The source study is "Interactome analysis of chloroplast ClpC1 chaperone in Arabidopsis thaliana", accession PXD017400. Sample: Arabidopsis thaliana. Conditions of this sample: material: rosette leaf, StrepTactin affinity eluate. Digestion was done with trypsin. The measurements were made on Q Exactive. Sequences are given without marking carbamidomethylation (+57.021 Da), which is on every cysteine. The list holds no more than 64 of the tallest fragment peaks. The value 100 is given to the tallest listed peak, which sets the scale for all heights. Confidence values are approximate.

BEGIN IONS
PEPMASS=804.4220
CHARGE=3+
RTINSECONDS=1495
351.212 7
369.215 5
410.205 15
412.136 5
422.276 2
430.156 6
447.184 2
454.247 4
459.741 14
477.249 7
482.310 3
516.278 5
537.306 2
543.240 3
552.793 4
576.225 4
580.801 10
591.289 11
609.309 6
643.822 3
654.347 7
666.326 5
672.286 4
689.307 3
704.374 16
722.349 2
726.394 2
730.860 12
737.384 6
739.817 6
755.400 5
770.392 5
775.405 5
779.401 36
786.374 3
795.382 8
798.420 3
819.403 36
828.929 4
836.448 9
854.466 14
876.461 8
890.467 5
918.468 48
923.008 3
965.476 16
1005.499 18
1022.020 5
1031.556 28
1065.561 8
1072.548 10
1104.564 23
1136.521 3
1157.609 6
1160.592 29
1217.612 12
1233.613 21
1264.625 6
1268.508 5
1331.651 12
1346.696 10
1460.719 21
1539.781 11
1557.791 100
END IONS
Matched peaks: 369.215 b4; 422.276 y3; 537.306 y4; 552.793 y9^2; 654.347 b7; 722.349 y12-17^2; 730.860 y12^2; 737.384 b8-18; 755.400 b8; 770.392 y13-18^2; 775.405 y6; 779.401 y13^2; 798.420 prec-18^3; 828.929 y14^2; 836.448 b9-18; 854.466 b9; 876.461 y7; 965.476 y17^2; 1005.499 y8; 1022.020 y18^2; 1065.561 b11; 1072.548 y19^2; 1104.564 y9; 1157.609 y21^2; 1233.613 y10; 1346.696 y11; 1460.719 y12; 1539.781 y13-18; 1557.791 y13
Candidate peptides:
1) PGITLGDTVPNLEVETTHDKFK: 99%
Modifications: none
Monoisotopic mass: 2410.2380 Da
Error: +2.6 ppm
Order not shown by the fragments: G2-I3, G6-D7, T17-H18, K20-K22